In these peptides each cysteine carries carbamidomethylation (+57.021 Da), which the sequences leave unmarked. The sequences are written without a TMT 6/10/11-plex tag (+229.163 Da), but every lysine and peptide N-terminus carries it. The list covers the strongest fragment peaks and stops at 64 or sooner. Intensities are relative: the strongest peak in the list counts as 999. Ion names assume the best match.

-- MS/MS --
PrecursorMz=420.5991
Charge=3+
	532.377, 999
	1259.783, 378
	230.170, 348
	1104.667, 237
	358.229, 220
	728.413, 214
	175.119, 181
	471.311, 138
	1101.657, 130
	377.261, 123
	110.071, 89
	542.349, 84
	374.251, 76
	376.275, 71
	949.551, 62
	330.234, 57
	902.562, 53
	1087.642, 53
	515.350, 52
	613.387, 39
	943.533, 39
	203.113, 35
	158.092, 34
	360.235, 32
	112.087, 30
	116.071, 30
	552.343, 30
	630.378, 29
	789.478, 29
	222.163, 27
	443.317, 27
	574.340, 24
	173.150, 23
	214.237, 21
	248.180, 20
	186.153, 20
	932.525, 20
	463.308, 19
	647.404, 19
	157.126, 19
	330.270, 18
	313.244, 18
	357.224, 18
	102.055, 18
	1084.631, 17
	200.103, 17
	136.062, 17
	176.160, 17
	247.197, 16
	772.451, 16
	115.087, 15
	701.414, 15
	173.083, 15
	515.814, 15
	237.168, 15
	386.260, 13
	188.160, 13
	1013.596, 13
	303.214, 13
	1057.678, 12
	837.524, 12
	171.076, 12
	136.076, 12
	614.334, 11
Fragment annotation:
y1 +K	376.275
y2 +R	532.377
y3 +D	647.404
y5 +AA	789.478
y6 +I	902.562
b1 +Q	358.229
b2 +I	471.311
b3 +A	542.349
b4 +A	613.387
b5 +D	728.413
y2-NH3	515.350
y3-NH3	630.378
y4-NH3	701.414
y5-NH3	772.451
a1	330.234
a2	443.317
p	1259.783
R-NH3 immonium	112.087
cleaved tag	230.170
Best match: QIAADRK [fair]

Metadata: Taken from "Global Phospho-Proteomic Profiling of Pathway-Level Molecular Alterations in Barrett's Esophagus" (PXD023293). This sample is of Homo sapiens origin. Experimental condition: material: esophageal biopsy; multiplexed: Barrett's esophagus, paired adjacent normal and non-Barrett's control biopsies. Proteins were digested with trypsin. Mass spectrometer: Q Exactive HF-X. Fragment m/z values are singly charged equivalents where a charge could be assigned, and as recorded otherwise.